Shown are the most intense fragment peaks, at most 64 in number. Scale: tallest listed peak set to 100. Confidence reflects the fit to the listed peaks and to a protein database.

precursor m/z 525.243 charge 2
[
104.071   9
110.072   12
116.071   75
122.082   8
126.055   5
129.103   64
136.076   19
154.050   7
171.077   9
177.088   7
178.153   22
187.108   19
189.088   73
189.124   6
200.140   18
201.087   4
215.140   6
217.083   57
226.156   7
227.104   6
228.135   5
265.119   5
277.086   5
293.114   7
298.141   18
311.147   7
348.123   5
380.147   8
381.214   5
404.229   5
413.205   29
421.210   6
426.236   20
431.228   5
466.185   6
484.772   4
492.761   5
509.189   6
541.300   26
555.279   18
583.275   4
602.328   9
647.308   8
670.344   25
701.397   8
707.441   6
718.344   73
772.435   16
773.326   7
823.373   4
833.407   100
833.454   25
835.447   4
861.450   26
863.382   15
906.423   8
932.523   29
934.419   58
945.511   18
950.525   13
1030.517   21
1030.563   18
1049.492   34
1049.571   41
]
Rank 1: SEYEKPEAP 0.99
Modified residues: none; Formula: C46H68N10O18; Calculated mass: 1048.4713 Da; Share of listed intensity explained: 49%; Protein: Bifunctional 3'-phosphoadenosine 5'-phosphosulfate synthase 1 (PAPSS1, O43252); Location: 190-198; Observed mass: 1048.471 Da
Assigned peaks:
116.071: y(1)
136.076: imm(Y)
187.108: y(2)
189.088: a(2)
201.087: internal-EA
217.083: b(2)
226.156: internal-KP
227.104: internal-PE
265.119: internal-EY-CO
293.114: internal-EY
298.141: y(3)-H2O
380.147: b(3)
413.205: y(4)
421.210: internal-YEK
426.236: internal-KPEA
509.189: b(4)
541.300: y(5)
670.344: y(6)
833.407: y(7)
863.382: b(7)
906.423: a(8)
934.419: b(8)

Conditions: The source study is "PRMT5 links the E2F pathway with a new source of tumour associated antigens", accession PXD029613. This one is from Homo sapiens. Experimental condition: strain: HCT116; material: colon cancer cells. Measurement was carried out with no protease digestion. Mass spectrometer used: Orbitrap Fusion Lumos.